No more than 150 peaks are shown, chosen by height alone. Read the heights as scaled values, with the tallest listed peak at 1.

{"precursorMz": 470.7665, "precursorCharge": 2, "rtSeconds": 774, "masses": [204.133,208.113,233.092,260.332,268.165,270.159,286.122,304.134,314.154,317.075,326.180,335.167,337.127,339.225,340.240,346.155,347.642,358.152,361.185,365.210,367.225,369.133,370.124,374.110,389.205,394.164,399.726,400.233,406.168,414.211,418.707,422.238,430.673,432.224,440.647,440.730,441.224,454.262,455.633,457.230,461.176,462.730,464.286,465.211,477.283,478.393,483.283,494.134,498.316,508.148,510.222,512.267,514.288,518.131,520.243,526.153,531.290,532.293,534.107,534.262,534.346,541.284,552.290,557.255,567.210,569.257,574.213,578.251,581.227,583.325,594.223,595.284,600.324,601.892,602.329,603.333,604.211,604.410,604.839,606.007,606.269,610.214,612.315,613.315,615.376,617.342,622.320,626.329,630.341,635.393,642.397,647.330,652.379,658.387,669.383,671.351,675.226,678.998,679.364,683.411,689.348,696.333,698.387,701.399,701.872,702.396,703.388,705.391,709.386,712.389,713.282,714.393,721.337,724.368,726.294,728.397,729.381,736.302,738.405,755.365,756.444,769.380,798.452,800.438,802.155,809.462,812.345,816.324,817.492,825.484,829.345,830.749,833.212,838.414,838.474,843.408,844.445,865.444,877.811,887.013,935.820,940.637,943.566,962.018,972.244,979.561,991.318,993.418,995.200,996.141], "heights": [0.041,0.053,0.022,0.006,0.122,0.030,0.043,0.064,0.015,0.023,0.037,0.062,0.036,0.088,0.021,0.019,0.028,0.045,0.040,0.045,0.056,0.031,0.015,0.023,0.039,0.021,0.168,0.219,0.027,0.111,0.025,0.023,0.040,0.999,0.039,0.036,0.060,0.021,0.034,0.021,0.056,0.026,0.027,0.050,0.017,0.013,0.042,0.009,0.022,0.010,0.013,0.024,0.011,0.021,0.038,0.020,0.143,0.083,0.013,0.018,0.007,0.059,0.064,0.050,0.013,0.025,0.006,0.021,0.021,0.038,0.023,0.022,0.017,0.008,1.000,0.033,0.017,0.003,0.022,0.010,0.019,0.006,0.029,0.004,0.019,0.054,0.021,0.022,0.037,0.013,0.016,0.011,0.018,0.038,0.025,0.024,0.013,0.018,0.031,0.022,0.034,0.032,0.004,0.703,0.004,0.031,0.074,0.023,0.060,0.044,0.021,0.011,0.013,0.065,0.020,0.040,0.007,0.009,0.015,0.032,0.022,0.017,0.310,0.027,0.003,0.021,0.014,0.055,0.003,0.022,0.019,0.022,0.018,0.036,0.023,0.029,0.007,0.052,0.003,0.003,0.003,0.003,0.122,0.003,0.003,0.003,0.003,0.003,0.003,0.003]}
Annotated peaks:
204.13 y2
335.17 y3
432.22 y4
531.29 y5
602.33 y6
701.40 y7
798.45 y8
399.73 y8++
414.21 y4-H2O
268.17 int(APV)
286.12 int(PMG)
464.29 int(PVAVP)
532.29 y5 isotope
603.33 y6 isotope
702.40 y7 isotope
Potential peptides: {"AAPVAVPMGK": "very strong, 99%"}
Formula: C42H73N11O11S; Monoisotopic mass: 939.5212 Da; Bond coverage: 7 of 9; Measured neutral mass: 939.518 Da; Residues the ladder does not order: G9-K10

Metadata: Cleaved with trypsin. What were the spectra measured on? timsTOF Pro.